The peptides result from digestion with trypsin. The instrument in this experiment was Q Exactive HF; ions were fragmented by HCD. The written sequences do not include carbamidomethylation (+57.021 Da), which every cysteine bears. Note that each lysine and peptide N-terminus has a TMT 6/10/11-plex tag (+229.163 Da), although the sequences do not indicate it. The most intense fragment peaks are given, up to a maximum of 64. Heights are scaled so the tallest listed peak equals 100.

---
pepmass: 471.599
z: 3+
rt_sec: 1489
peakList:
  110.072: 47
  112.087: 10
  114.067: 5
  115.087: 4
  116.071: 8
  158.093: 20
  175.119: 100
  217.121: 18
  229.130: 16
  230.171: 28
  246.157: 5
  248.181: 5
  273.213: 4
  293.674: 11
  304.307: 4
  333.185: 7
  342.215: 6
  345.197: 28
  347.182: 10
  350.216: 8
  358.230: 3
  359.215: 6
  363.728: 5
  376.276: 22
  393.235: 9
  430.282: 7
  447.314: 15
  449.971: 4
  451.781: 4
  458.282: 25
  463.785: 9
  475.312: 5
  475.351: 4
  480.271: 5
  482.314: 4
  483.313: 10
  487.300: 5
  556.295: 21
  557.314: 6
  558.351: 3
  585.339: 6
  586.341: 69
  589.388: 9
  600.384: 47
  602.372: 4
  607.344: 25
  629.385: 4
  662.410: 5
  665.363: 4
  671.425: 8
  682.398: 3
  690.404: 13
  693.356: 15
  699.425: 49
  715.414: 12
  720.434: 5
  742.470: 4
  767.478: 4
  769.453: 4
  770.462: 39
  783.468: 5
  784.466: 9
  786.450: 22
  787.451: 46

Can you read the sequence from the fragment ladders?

Precursor m/z 471.599, charge 3+, neutral mass 1411.775 Da.

Take water plus a proton (19.018) as the start and read the y series from the C-terminus:
y1 376.276: +357.258 = K(+229.16)
y2 447.314: +71.038 = A
y3 607.344: +160.030 = C(+57.02)
y4 720.434: +113.090 = L/I
What is left from the last y ion to MH+: 692.35 = a stretch of undetermined residues

Beginning at a proton (1.007), read the b ions from the N-terminus:
b1 393.235: +392.228 = Y with the terminal +229.16
b2 556.295: +163.060 = Y
b3 693.356: +137.061 = H

YYHICAK, calculated mass 1411.769 Da, is the peptide that was matched. The ladders do not distinguish L from I.

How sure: near certain
Peak identities:
imm(H)	110.07
tag ion	230.17
b3^2	347.18
y1	376.28
b1	393.24
y2-17	430.28
y2	447.31
b2	556.30
y3	607.34
a3	665.36
b3	693.36
y4	720.43